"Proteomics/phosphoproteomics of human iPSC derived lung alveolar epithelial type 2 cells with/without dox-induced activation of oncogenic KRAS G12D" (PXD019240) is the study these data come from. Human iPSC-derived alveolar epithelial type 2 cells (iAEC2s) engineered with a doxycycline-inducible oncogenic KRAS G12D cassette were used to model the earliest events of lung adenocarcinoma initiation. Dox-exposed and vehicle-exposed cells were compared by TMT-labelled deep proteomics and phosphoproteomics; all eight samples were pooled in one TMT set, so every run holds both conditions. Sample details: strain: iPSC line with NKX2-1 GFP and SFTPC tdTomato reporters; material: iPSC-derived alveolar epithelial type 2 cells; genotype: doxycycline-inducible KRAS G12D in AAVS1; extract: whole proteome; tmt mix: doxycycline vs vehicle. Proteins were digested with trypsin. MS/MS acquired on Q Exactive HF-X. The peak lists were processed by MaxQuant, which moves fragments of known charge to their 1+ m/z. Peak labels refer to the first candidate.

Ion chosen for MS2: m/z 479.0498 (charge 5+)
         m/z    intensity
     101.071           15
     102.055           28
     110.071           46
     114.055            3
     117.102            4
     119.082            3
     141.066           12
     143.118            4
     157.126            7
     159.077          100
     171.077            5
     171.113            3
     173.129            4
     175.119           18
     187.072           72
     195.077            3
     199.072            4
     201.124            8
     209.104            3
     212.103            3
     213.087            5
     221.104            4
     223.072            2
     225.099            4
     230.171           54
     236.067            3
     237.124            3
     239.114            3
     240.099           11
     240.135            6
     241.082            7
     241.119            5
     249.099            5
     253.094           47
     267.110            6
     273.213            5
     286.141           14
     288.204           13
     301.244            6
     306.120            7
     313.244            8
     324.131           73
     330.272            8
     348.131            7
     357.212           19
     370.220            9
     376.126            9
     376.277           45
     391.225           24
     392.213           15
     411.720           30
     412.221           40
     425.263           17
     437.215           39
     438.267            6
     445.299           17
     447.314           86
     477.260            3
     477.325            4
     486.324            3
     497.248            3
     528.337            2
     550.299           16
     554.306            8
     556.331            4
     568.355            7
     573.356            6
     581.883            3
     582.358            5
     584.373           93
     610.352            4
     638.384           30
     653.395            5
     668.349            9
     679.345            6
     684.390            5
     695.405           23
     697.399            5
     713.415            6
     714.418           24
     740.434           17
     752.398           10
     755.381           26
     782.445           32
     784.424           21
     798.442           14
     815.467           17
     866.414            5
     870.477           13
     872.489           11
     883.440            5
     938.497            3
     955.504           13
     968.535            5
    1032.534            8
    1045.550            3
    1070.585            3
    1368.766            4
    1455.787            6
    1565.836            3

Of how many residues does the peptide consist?
Length: 18 residues.

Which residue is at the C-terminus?
That is arginine (R).

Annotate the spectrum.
{"y1": 175.119, "y2": 288.204, "y3": 425.263, "y4": 554.306, "y5": 668.349, "y6": 755.381, "y7": 883.440, "y9": 1368.766, "y10": 1455.787, "b2": 253.094, "b3": 324.131, "b4": 437.215, "b5": 550.299, "b6": 679.345, "y7-NH3": 866.414, "y8-H2O++": 497.248, "y11-H2O": 1565.836, "b3-H2O": 306.120, "a2": 225.099, "int. QSK(tmt)": 573.356, "immonium Q": 101.071, "immonium E": 102.055, "immonium H": 110.071, "cleaved tag": 230.171}

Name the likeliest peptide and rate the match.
{"DHALLEEQSK(tmt)QQSNEHLR": "firm, 99%"}

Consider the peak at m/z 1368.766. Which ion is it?
The signal at m/z 1368.766 corresponds to y9, namely the last 9 residues (KQQSNEHLR), charge 1+.

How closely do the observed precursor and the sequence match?
The calculated m/z equals 479.0501; accordingly, the error equals -0.6 ppm.

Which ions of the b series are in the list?
b2, b3, b4, b5 and b6.